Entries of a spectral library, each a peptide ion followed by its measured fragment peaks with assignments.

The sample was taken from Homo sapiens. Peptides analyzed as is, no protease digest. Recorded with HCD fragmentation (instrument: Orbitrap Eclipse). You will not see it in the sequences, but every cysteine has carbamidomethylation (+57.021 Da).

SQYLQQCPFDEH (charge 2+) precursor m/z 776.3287
129.101|8
133.041|4 "imm. C(cam)"
136.075|16 "imm. Y"
156.076|25 "y1"
173.127|5
181.060|15
181.554|6
188.103|4 "a2"
199.070|8 "b2-NH3"
216.097|100 "b2"
217.096|4
217.137|4
229.154|10
240.096|4
242.150|7 "int LQ"
249.097|5
249.159|12 "int YL-CO"
257.124|4 "int QQ"
267.109|12 "y2-H2O"
277.154|5 "int YL"
285.118|13 "y2"
360.155|19 "int PFD"
362.133|7 "b3-NH3"
379.160|52 "b3"
400.142|20 "y3"
405.208|7 "int QYL"
417.156|4 "int QQC"
461.205|4
464.250|4 "a4"
489.197|16 "int PFDE"
492.243|10 "b4"
520.186|6 "int CPFD"
522.205|4
547.213|5 "y4"
620.305|7 "b5"
626.260|6 "y5-H2O"
627.816|4
634.073|4
634.316|4
644.264|63 "y5"
649.237|5
668.790|4 "y10²⁺"
689.104|8
689.359|6
748.372|5
757.380|4
758.331|6
759.304|5
786.289|7 "y6-H2O"
787.270|11
804.293|30 "y6"
908.394|4 "b7"
914.355|8
915.326|26 "y7-NH3"
917.367|4
932.350|10 "y7"
933.377|4
1025.386|4
1026.360|3
1042.391|10 "y8-H2O"
1043.380|35 "y8-NH3"
1060.406|14 "y8"
1173.487|27 "y9"
1336.543|23 "y10"
Estimated confidence: very high

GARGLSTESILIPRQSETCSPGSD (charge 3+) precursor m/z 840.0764
134.043|4 "y1"
155.079|20 "int PG"
157.096|3
181.563|6
203.064|7 "y2-H2O"
214.116|5
221.075|14 "y2"
242.112|22 "int SPG"
260.086|7 "y3-H2O"
278.096|6 "y3"
285.166|5 "b3"
357.138|21 "y4-H2O"
365.193|3
375.149|100 "y4"
421.211|8 "b9-H2O²⁺"
430.216|4 "b9²⁺"
444.167|3 "y5-H2O"
462.182|18 "y5"
477.751|8 "b10-H2O²⁺"
486.760|4 "b10²⁺"
543.302|6 "b11²⁺"
768.370|4
772.392|11 "b8"
831.411|5
833.975|5 "b16²⁺"
834.452|5
859.420|21 "b9"
884.486|9
898.484|21 "b17²⁺"
918.404|8
919.434|4
927.002|4
927.506|6
928.411|4
935.011|7
940.003|4 "b18-H2O²⁺"
944.512|15 "a10"
946.429|6
949.014|12 "b18²⁺"
972.505|31 "b10"
983.517|10
1015.021|15
1027.543|5
1029.023|21 "b19²⁺"
1030.543|7
1044.035|4
1049.540|6
1050.028|16
1050.544|13
1057.574|18
1058.058|4
1058.541|82
1063.525|29 "b20-H2O²⁺"
1072.533|83 "b20²⁺"
1074.533|6
1085.590|31 "b11"
1149.554|7
1150.091|9
1170.675|15 "a12"
1198.669|19 "b12"
1302.542|5 "y12-H2O"
1303.533|5 "y12-NH3"
1320.540|48 "y12"
1433.608|6 "y13"
Estimated confidence: very high

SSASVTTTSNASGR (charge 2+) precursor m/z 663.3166
147.077|6 "a2"
157.062|9 "b2-H2O"
159.077|4 "int SA"
159.113|4
175.072|9 "b2"
175.119|4 "y1"
181.557|3
226.120|5
228.100|19 "b3-H2O"
229.157|5
246.111|7 "b3"
255.110|3
272.137|5
297.123|4
315.134|26 "b4-H2O"
319.176|4 "y3"
327.169|3
333.145|9 "b4"
355.169|5
369.185|3
372.195|4 "y4-H2O"
386.208|6
390.210|4 "y4"
396.193|7
404.220|3
414.204|12 "b5-H2O"
415.217|4
428.227|3
457.915|3
497.241|3
504.258|6 "y5"
515.253|3 "b6-H2O"
528.289|5
533.961|25
534.295|22
534.628|7
540.783|3 "y11²⁺"
591.295|18 "y6"
599.820|4
600.305|3
605.300|5
613.821|14
622.332|16
642.342|3
645.309|4
646.297|3
654.321|3 "precursor-H2O²⁺"
654.832|4
655.336|7
686.364|3
692.350|25 "y7"
718.376|3
793.390|38 "y8"
827.447|3
850.407|6
855.444|4
858.423|5
859.414|3
876.427|6 "y9-H2O"
877.417|5 "y9-NH3"
894.437|100 "y9"
993.503|22 "y10"
1080.532|17 "y11"
1151.570|5 "y12"
Estimated confidence: very high